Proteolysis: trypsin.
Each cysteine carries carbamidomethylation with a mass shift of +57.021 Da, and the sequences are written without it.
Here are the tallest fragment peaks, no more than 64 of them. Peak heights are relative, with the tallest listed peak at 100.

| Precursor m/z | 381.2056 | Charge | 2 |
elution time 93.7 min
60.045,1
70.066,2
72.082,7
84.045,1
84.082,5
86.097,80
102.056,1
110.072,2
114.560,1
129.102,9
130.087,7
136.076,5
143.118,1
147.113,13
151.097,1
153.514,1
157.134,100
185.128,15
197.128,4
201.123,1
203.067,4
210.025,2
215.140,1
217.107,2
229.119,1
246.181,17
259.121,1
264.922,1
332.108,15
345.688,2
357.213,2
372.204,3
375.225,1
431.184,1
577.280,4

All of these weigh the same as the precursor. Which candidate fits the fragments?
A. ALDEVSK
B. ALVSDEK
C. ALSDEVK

Option C.

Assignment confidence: high, 95%
Peak assignments:
mz,ion
147.11,y1
246.18,y2
375.23,y3
577.28,y5
345.69,y6^2
185.13,b2
129.10,y1-H2O
130.09,y1-NH3
357.21,y3-H2O
157.13,a2
372.20,precursor-H2O^2
201.12,int(LS)
203.07,int(SD)
229.12,int(EV)
332.11,int(SDE)
60.05,Imm-S
72.08,Imm-V
84.05,Imm-E-H2O
84.08,Imm-K-NH3
86.10,Imm-L/I
102.06,Imm-E